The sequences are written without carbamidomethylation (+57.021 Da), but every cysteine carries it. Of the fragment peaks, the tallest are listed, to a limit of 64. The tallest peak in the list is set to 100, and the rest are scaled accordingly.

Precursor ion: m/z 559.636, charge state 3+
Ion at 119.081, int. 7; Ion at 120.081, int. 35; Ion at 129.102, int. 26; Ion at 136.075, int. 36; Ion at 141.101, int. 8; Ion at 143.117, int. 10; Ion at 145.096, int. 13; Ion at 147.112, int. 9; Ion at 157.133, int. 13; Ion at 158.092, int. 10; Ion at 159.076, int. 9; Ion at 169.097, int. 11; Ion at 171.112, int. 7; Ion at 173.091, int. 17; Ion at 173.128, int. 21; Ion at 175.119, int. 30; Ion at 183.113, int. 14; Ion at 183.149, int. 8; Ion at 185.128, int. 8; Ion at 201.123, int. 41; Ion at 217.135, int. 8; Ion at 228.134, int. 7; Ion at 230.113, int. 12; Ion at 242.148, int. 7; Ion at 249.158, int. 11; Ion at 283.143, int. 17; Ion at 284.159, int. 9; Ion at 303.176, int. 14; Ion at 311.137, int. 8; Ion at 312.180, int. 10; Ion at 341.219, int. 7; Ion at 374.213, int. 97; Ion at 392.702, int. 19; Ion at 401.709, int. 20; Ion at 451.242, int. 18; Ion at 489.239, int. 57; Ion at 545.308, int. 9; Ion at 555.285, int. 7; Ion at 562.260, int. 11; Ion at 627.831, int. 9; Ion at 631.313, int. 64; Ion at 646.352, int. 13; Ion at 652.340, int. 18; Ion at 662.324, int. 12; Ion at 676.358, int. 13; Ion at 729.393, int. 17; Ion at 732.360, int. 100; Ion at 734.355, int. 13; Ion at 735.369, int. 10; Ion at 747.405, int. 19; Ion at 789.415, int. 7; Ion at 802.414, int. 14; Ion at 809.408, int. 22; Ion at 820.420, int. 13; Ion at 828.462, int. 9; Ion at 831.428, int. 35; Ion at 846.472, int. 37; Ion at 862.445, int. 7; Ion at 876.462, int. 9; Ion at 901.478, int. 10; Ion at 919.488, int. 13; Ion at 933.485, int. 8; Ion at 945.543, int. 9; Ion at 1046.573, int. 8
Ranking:
1. MKSVVTTVVTAADAAGR: confident
Mods: none
Calculated monoisotopic mass: 1675.8927 Da
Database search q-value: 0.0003
Observed mass: 1675.886 Da
Order taken from the database: M1-V5, A15-G16
Fragment matches:
Ion at 119.081, int. 7 unassigned; Ion at 120.081, int. 35 unassigned; Ion at 129.102, int. 26 unassigned; Ion at 136.075, int. 36 unassigned; Ion at 141.101, int. 8 unassigned; Ion at 143.117, int. 10 unassigned; Ion at 145.096, int. 13 TA-28 internal; Ion at 147.112, int. 9 unassigned; Ion at 157.133, int. 13 unassigned; Ion at 158.092, int. 10 y1-17; Ion at 159.076, int. 9 unassigned; Ion at 169.097, int. 11 unassigned; Ion at 171.112, int. 7 unassigned; Ion at 173.091, int. 17 TA internal; Ion at 173.128, int. 21 VT-28 internal; Ion at 175.119, int. 30 y1; Ion at 183.113, int. 14 VT-18 internal; Ion at 183.149, int. 8 unassigned; Ion at 185.128, int. 8 unassigned; Ion at 201.123, int. 41 VT internal; Ion at 217.135, int. 8 unassigned; Ion at 228.134, int. 7 unassigned; Ion at 230.113, int. 12 unassigned; Ion at 242.148, int. 7 unassigned; Ion at 249.158, int. 11 unassigned; Ion at 283.143, int. 17 unassigned; Ion at 284.159, int. 9 unassigned; Ion at 303.176, int. 14 y3; Ion at 311.137, int. 8 unassigned; Ion at 312.180, int. 10 unassigned; Ion at 341.219, int. 7 unassigned; Ion at 374.213, int. 97 y4; Ion at 392.702, int. 19 unassigned; Ion at 401.709, int. 20 unassigned; Ion at 451.242, int. 18 unassigned; Ion at 489.239, int. 57 y5; Ion at 545.308, int. 9 b5; Ion at 555.285, int. 7 unassigned; Ion at 562.260, int. 11 unassigned; Ion at 627.831, int. 9 unassigned; Ion at 631.313, int. 64 y7; Ion at 646.352, int. 13 b6; Ion at 652.340, int. 18 unassigned; Ion at 662.324, int. 12 unassigned; Ion at 676.358, int. 13 unassigned; Ion at 729.393, int. 17 b7-18; Ion at 732.360, int. 100 y8; Ion at 734.355, int. 13 unassigned; Ion at 735.369, int. 10 unassigned; Ion at 747.405, int. 19 b7; Ion at 789.415, int. 7 unassigned; Ion at 802.414, int. 14 unassigned; Ion at 809.408, int. 22 unassigned; Ion at 820.420, int. 13 unassigned; Ion at 828.462, int. 9 b8-18; Ion at 831.428, int. 35 y9; Ion at 846.472, int. 37 b8; Ion at 862.445, int. 7 unassigned; Ion at 876.462, int. 9 unassigned; Ion at 901.478, int. 10 unassigned; Ion at 919.488, int. 13 unassigned; Ion at 933.485, int. 8 unassigned; Ion at 945.543, int. 9 b9; Ion at 1046.573, int. 8 unassigned

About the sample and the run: Protease: trypsin. Recorded with HCD fragmentation (instrument: Q Exactive).